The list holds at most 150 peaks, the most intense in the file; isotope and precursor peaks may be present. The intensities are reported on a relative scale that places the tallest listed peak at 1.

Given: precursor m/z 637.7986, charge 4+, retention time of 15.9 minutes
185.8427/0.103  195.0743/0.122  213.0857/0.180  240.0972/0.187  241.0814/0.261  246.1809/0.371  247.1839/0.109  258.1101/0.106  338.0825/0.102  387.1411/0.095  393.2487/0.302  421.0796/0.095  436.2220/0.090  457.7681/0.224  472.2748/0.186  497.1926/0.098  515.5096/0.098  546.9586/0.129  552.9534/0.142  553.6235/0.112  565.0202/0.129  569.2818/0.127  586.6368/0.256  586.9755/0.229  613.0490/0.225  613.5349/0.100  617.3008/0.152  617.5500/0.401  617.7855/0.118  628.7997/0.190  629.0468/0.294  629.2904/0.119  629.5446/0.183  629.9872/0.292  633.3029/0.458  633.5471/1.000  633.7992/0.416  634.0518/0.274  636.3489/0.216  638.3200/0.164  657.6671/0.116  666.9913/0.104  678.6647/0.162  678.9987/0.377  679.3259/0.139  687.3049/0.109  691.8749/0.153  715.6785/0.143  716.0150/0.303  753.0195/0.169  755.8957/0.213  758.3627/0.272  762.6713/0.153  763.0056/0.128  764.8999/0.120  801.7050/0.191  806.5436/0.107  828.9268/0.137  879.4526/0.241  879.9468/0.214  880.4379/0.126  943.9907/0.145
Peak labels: {"246.1809": "y2+", "472.2748": "y4+", "393.2487": "y7++", "457.7681": "y8++", "828.9268": "y14++", "552.9534": "y14+++", "879.4526": "y15++", "586.6368": "y15+++", "678.6647": "y17+++", "258.1101": "b2+", "691.8749": "y12-NH3++", "755.8957": "y13-NH3++", "240.0972": "b2-H2O+", "241.0814": "b2-NH3+", "497.1926": "b4-H2O+", "633.3029": "prec-H2O++++", "633.5471": "prec-NH3++++", "247.1839": "y2+ isotope", "586.9755": "y15+++ isotope", "633.7992": "prec-NH3++++ isotope", "634.0518": "prec-NH3++++ 2nd isotope", "678.9987": "y17+++ isotope", "879.9468": "y15++ isotope"}
First choice: QEEQM(+15.99)ETEQQNKDEGKKPEVK, good
Precursor mass error: -4.1 ppm
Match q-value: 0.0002
Protein: PC4 and SFRS1-interacting protein (Psip1, A0A061IJB5)
Residues: 317-337
Taxon: Cricetulus griseus

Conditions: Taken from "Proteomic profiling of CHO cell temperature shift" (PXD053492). In terms of species, the sample is from Cricetulus griseus. Experimental condition: strain: CHO-K1 (monoclonal antibody producing); material: cells; medium: SFM-II; treatment: temperature shift to 31 °C. Digestion protease: trypsin. How were the spectra acquired? On Orbitrap Eclipse, using HCD.